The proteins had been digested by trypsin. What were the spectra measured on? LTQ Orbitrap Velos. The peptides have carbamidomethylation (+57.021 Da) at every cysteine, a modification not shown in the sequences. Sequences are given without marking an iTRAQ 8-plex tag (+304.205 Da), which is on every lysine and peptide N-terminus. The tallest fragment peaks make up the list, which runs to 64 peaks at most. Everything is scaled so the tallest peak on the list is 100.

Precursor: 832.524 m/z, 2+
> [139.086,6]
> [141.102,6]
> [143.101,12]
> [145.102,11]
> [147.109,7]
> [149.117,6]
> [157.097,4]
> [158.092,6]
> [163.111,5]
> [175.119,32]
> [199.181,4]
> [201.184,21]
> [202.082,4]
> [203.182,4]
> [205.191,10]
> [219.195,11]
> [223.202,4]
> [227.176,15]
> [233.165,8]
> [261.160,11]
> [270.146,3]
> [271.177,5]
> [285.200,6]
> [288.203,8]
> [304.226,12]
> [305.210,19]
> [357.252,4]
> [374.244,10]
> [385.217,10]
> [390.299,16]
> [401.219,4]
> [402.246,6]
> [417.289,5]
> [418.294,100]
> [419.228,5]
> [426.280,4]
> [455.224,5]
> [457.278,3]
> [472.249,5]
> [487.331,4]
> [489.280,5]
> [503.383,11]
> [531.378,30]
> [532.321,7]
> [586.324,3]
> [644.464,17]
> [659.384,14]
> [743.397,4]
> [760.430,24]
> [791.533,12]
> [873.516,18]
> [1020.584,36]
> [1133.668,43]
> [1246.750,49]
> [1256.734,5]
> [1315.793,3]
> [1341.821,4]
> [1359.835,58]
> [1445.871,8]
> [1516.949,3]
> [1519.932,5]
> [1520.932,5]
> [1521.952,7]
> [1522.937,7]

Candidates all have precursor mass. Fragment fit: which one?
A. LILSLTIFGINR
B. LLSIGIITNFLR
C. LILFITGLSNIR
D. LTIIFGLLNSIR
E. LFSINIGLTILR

C, peptide LILFITGLSNIR. The b and y ions that match come to 8 for A, 6 for B, 14 for C, 5 for D and 4 for E.

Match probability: 99%
Annotated peaks: 175.12 (y1), 288.20 (y2), 402.25 (y3), 489.28 (y4), 659.38 (y6), 760.43 (y7), 873.52 (y8), 1020.58 (y9), 1133.67 (y10), 1246.75 (y11), 418.29 (b1), 531.38 (b2), 644.46 (b3), 791.53 (b4), 158.09 (y1-NH3), 271.18 (y2-NH3), 385.22 (y3-NH3), 472.25 (y4-NH3), 390.30 (a1), 503.38 (a2), 199.18 (IL-CO internal), 202.08 (SN internal), 227.18 (IL internal), 233.17 (LF-CO internal), 261.16 (LF internal), 374.24 (ILF internal), 419.23 (FITG internal), 487.33 (ILFI internal), 305.21 (cleaved tag)